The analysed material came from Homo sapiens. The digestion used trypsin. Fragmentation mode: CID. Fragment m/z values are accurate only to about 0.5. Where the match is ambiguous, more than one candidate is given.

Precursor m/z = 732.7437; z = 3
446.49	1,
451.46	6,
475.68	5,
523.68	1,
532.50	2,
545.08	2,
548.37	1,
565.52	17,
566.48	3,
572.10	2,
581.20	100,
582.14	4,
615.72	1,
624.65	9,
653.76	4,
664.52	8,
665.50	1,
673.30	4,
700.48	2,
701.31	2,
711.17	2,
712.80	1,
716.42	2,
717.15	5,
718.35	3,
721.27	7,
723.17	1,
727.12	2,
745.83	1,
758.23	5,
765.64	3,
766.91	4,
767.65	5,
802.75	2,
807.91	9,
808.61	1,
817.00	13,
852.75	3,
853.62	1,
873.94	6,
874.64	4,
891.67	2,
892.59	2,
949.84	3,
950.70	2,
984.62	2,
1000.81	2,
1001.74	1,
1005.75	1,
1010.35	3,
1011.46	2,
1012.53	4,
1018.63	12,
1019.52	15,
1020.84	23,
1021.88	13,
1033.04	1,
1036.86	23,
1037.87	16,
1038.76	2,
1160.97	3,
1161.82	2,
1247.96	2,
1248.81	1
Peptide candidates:
* [TMTpro]-LRESTPGDSPSTVNK[TMTpro]: 99%
Chemical formula: C81[13C]14H160N22[15N]4O32
Monoisotopic mass: 2195.2043 Da
Precursor mass error: +2.3 ppm
Share of listed intensity explained: 58%
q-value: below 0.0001
Source protein: Ubiquitin-associated protein 2 (UBAP2, Q5T6F2)
Residues: 465-479
Protein's organism: Homo sapiens
Measured neutral mass: 2195.209 Da
Stretches of unproven order: L1-T5, P6-D8
Fragment assignments: y1 (451.46), y2 (565.52), y2 M+1 (566.48), b8^2+ (581.20), b9^2+ (624.65), y10^2+ (653.76), y3 (664.52), y3 M+1 (665.50), y4 (765.64), b13-H2O^2+ or b13-NH3^2+ (807.91), y5 (852.75), y5 M+1 (853.62), b5-NH3 (874.64), b5 (891.67), b5 M+1 (892.59), y6 (949.84), y6 M+1 (950.70), y7-H2O (1018.63), y7 (1036.86), y7 M+1 (1037.87), b9 (1247.96), b9 M+1 (1248.81)